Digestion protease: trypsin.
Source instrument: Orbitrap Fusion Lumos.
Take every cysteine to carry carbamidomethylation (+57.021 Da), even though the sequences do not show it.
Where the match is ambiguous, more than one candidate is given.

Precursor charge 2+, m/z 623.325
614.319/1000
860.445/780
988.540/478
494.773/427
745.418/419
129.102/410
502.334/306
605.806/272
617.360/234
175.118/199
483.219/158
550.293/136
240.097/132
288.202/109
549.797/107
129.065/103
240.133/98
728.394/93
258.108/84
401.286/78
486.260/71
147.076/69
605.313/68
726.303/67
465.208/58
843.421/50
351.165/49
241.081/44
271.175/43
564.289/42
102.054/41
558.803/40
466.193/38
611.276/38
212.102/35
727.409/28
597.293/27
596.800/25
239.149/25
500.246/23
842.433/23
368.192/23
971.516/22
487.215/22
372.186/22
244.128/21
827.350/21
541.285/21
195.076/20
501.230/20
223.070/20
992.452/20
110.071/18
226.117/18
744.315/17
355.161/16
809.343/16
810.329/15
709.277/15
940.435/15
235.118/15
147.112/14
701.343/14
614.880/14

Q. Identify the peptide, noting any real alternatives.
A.
#1 EQKDQDTILR - 0.99

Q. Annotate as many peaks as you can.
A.
a1: 102.05
y1: 175.12
b2-H2O: 240.10
b2-NH3: 241.08
int(KD): 244.13
b2: 258.11
y2-NH3: 271.18
y2: 288.20
b3-H2O: 368.19
int(QKD): 372.19
y3: 401.29
b4-H2O: 483.22
y8-NH3++: 486.26
int(KDQD): 487.22
y8++: 494.77
int(QKDQ): 500.25
b4: 501.23
y4: 502.33
y9-H2O++: 549.80
y9-NH3++: 550.29
y9++: 558.80
b5-H2O: 611.28
p-H2O++: 614.32
y5: 617.36
b6-H2O: 726.30
y6-H2O: 727.41
y6-NH3: 728.39
b6: 744.32
y6: 745.42
b7-H2O: 827.35
y7-H2O: 842.43
y7-NH3: 843.42
y7: 860.45
b8-H2O: 940.44
y8-NH3: 971.52
y8: 988.54